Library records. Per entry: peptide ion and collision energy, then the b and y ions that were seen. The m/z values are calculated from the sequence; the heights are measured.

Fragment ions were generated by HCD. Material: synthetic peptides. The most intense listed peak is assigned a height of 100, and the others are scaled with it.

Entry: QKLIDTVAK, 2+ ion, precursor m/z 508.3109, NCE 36
147.113 / 100 "y1"; 218.150 / 79 "y2"; 759.461 / 70 "y7"; 646.377 / 66 "y6"; 533.293 / 52 "y5"; 418.266 / 41 "y4"; 317.218 / 20 "y3"; 257.161 / 19 "b2"
370.245 / 12 "b3"

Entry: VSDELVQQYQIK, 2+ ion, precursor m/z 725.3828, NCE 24
807.436 / 100 "y6"; 906.504 / 78 "y7"; 544.261 / 60 "b5"; 551.319 / 35 "y4"; 679.377 / 35 "y5"; 643.330 / 30 "b6"; 431.177 / 27 "b4"; 147.113 / 26 "y1"
1019.588 / 26 "y8"; 260.197 / 21 "y2"; 388.255 / 20 "y3"; 187.108 / 14 "b2"; 1263.658 / 13 "y10"; 302.135 / 12 "b3"; 771.388 / 9 "b7"; 899.447 / 9 "b8"
1148.631 / 8 "y9"; 1350.690 / 7 "y11"; 632.333 / 6 "y10++"; 1303.653 / 6 "b11"; 675.849 / 5 "y11++"; 1062.510 / 5 "b9"; 1190.569 / 5 "b10"; 510.298 / 3 "y8++"
453.756 / 2 "y7++"; 574.819 / 2 "y9++"

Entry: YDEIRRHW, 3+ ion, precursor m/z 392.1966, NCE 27
506.260 / 100 "y7++"; 448.746 / 22 "y6++"; 384.225 / 9 "y5++"; 498.257 / 6 "y3"; 205.097 / 2 "y1"; 279.098 / 2 "b2"; 342.156 / 2 "y2"; 485.746 / 1 "b7++"

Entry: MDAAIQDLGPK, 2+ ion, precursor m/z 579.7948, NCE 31
247.075 / 100 "b2"; 770.441 / 100 "y7"; 318.112 / 87 "b3"; 657.357 / 83 "y6"; 912.515 / 75 "y9"; 841.478 / 67 "y8"; 1027.542 / 62 "y10"; 414.271 / 39 "y4"
301.187 / 36 "y3"; 389.149 / 31 "b4"; 529.298 / 26 "y5"; 244.166 / 14 "y2"; 385.724 / 9 "y7++"; 502.233 / 3 "b5"; 147.113 / 2 "y1"; 329.182 / 2 "y6++"
421.243 / 2 "y8++"; 745.319 / 1 "b7"